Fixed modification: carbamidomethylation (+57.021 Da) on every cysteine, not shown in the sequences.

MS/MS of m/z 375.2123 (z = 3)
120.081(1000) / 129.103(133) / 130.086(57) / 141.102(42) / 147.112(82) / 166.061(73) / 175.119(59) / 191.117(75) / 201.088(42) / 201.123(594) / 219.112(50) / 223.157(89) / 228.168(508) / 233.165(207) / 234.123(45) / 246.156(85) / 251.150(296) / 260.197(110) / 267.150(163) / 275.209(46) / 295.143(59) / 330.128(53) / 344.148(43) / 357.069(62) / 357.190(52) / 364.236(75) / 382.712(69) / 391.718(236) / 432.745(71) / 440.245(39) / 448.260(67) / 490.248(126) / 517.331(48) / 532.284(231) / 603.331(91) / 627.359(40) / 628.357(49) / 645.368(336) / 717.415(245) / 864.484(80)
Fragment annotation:
* 175.119 = y1
* 201.123 = a2
* 246.156 = y2
* 357.190 = y3-NH3
* 364.236 = LLH internal
* 382.712 = y7-H2O²⁺
* 391.718 = y7²⁺
* 448.260 = y8²⁺
* 532.284 = y5
* 627.359 = y6-H2O
* 645.368 = y6
Leading candidate: DLLHLGTQAR (high, 99%)
Calculated mass: 1122.6146 Da | Precursor error: +0.5 ppm | Explained intensity: 32% | Bonds covered: 6 of 9

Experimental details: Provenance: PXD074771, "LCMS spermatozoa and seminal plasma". Sample from Equus caballus. Recorded for this sample: material: spermatozoa (semen pellet). Cleaved with trypsin. The peptide ions were fragmented by HCD; the mass spectrometer was Q Exactive HF.